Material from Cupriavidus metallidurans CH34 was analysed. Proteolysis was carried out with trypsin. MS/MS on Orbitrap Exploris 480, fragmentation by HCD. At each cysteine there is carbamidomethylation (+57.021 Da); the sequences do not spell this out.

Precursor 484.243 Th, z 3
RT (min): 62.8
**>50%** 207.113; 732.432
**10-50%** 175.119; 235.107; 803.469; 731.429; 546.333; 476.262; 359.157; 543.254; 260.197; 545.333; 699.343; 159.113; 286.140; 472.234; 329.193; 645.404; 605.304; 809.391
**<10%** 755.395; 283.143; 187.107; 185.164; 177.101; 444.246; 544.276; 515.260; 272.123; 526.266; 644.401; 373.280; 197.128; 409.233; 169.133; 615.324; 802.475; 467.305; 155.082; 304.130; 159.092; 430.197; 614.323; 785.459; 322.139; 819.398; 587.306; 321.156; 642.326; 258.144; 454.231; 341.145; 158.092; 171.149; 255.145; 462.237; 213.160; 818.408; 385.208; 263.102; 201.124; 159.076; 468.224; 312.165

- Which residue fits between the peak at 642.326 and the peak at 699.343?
  Delta = 57.017; match: glycine (G) (residue mass 57.021).

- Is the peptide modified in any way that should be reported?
  No reportable modification.

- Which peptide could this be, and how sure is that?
  ERGEAVGFEFGPR
Estimated probability: 0.99
Other possibilities: none in contention

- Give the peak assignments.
  y1-NH3 (158.092) | y1 (175.119) | y2-NH3 (255.145) | y3-NH3 (312.165) | y3 (329.193) | y4 (476.262) | a5 (515.260) | b5 (543.254) | y5 (605.304) | a6 (614.323) | b6 (642.326) | b7 (699.343) | y7 (809.391)
Likely interfering peptide: YASVGDIIK, charge 2, m/z 483.27; its peaks: b2 (235.107) | y2 (260.197) | b3 (322.139) | y3 (373.280) | y5 (545.333) | y6 (644.401) | y7 (731.429)